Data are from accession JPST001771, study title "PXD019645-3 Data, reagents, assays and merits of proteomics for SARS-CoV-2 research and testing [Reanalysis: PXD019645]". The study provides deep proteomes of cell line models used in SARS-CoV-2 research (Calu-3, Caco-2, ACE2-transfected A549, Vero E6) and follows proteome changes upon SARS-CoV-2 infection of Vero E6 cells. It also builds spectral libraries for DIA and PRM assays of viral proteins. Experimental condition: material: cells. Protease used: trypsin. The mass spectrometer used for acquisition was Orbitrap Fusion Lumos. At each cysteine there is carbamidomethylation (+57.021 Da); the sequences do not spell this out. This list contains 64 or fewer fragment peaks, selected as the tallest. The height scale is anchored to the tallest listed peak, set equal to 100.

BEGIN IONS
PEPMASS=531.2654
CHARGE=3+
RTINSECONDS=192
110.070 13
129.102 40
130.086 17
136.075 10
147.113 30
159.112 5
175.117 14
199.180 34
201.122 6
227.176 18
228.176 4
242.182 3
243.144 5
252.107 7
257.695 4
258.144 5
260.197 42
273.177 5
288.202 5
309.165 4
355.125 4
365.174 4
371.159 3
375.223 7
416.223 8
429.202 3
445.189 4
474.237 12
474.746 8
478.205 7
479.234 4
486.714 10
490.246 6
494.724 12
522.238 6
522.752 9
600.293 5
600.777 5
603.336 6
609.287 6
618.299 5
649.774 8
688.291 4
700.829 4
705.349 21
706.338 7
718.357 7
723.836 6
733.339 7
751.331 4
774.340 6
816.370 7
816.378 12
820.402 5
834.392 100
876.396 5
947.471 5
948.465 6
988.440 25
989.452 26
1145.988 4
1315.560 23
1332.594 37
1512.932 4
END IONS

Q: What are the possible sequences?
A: KNHTHQQDIDDLK, secure, 99%

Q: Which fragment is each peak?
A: 110.070: imm H | 129.102: y1-H2O | 130.086: y1-NH3 | 147.113: y1 | 243.144: b2 | 260.197: y2 | 365.174: b6-NH3 2+ | 375.223: y3 | 429.202: b7-NH3 2+ | 479.234: y8-NH3 2+ | 486.714: b8-NH3 2+ | 490.246: y4 | 600.293: b5-H2O | 600.777: b10-NH3 2+ | 603.336: y5 | 609.287: b10 2+ | 618.299: b5 | 718.357: y6 | 723.836: y12-NH3 2+ | 989.452: b8 | 1315.560: b11-NH3 | 1332.594: b11

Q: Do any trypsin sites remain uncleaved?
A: 1 left uncut: after K1.

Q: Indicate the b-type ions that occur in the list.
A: b2, b5, b8, b10 and b11.

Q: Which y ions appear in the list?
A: y1, y2, y3, y4, y5 and y6.

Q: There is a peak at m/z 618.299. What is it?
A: m/z 618.299 is labelled b5, which refers to the first 5 residues (KNHTH), charge 1+.